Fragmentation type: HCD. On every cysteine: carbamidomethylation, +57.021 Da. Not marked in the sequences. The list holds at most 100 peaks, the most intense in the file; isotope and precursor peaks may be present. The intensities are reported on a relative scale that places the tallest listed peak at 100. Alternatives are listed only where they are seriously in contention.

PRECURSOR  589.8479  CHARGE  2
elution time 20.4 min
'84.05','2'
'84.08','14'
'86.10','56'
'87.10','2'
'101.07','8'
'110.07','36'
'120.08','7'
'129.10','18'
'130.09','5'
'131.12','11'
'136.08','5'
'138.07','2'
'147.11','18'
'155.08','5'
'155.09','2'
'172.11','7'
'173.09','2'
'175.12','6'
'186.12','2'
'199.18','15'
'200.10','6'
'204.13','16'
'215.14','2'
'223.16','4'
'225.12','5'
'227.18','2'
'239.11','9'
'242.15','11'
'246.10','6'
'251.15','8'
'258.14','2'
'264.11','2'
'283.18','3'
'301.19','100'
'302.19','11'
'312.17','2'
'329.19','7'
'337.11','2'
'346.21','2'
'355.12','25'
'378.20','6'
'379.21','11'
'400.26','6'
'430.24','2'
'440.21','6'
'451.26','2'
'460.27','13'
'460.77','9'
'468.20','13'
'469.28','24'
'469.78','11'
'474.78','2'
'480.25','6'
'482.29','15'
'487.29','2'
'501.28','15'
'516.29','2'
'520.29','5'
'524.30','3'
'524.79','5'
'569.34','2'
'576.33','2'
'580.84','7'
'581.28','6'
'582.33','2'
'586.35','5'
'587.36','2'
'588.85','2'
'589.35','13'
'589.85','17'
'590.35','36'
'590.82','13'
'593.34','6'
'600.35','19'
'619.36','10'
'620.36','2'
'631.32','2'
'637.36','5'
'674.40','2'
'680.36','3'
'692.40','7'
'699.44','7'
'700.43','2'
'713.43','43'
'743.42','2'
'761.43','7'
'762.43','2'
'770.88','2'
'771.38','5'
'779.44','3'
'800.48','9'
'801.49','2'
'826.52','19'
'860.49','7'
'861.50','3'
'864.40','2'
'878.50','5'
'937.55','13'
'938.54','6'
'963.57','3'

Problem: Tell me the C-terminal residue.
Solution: K = lysine.

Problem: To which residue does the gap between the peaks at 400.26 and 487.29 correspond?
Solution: Here the gap is 87.03, a match for serine (S) with its residue mass of 87.03.

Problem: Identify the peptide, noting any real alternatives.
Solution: LQHTLVSVPGK
Confidence in the match: confident

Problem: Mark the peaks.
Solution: y3 = 301.19, immonium L/I = 86.10, immonium H = 110.07, y9(2+) = 469.28, y1 = 147.11, y1-H2O = 129.10, precursor(2+) = 589.85, y2 = 204.13, immonium K-NH3 = 84.08, y9-H2O(2+) = 460.27, y9 = 937.55, y9(2+)+i = 469.78, b3 = 379.21, y3+i = 302.19, b2 = 242.15, int(HT) = 239.11, y9-H2O(2+)+i = 460.77, y8 = 800.48, immonium Q = 101.07, b6 = 692.40, b8-H2O = 860.49, b7-H2O = 761.43, y7 = 699.44, precursor-H2O(2+) = 580.84, y9+i = 938.54, b4 = 480.25, b5 = 593.34, y4 = 400.26, y1-NH3 = 130.09, b8 = 878.50, b2-NH3 = 225.12, y10-NH3(2+) = 524.79, y6 = 586.35, int(PG) = 155.08, y3-H2O = 283.18, y10-H2O(2+) = 524.30, b8-H2O+i = 861.50, b7 = 779.44, b6-H2O = 674.40, immonium Q-NH3 = 84.05, y5 = 487.29, int(TL) = 215.14, immonium L/I+i = 87.10, b7-H2O+i = 762.43, y8+i = 801.49, y6+i = 587.36, int(HTLV) = 451.26, y2-H2O = 186.12

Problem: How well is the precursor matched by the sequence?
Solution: The m/z should be 589.8482 in theory, so the error is -0.6 ppm.

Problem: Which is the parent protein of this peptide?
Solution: Kelch repeat and BTB domain-containing protein 4 (KBTBD4, Q9NVX7), residues 335 to 345.

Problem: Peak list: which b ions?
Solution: b2, b3, b4, b5, b6, b7 and b8.

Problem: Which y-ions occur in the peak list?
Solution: y1, y2, y3, y4, y5, y6, y7, y8 and y9.